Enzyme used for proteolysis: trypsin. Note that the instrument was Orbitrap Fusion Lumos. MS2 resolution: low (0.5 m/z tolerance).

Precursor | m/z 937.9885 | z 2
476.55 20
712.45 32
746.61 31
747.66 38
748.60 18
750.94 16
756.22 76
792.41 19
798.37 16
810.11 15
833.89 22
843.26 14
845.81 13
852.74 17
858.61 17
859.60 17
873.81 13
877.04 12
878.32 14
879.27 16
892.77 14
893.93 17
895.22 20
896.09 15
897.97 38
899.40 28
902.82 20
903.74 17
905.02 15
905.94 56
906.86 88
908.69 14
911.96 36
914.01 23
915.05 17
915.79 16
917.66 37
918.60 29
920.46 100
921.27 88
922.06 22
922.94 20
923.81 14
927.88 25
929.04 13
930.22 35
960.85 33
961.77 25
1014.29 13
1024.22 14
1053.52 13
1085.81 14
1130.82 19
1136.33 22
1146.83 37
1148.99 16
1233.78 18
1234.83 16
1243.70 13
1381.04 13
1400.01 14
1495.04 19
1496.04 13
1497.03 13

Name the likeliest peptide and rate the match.
#1 APIVNM[Oxidation]SGETINGVTSIR - very high

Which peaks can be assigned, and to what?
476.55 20 y4
712.45 32 b7-NH3
746.61 31 y7
747.66 38 unknown
748.60 18 unknown
750.94 16 unknown
756.22 76 unknown
792.41 19 unknown
798.37 16 unknown
810.11 15 unknown
833.89 22 unknown
843.26 14 unknown
845.81 13 unknown
852.74 17 unknown
858.61 17 unknown
859.60 17 unknown
873.81 13 unknown
877.04 12 unknown
878.32 14 unknown
879.27 16 unknown
892.77 14 unknown
893.93 17 unknown
895.22 20 unknown
896.09 15 unknown
897.97 38 unknown
899.40 28 unknown
902.82 20 y17^2+
903.74 17 unknown
905.02 15 unknown
905.94 56 unknown
906.86 88 unknown
908.69 14 unknown
911.96 36 unknown
914.01 23 unknown
915.05 17 unknown
915.79 16 b9
917.66 37 unknown
918.60 29 unknown
920.46 100 unknown
921.27 88 unknown
922.06 22 unknown
922.94 20 unknown
923.81 14 unknown
927.88 25 unknown
929.04 13 unknown
930.22 35 unknown
960.85 33 y9
961.77 25 y9 13C
1014.29 13 unknown
1024.22 14 unknown
1053.52 13 unknown
1085.81 14 unknown
1130.82 19 unknown
1136.33 22 unknown
1146.83 37 y11
1148.99 16 unknown
1233.78 18 y12
1234.83 16 y12 13C
1243.70 13 b12
1381.04 13 y13
1400.01 14 b14
1495.04 19 y14
1496.04 13 y14 13C
1497.03 13 unknown

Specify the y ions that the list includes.
y4, y7, y9, y11, y12, y13, y14 and y17.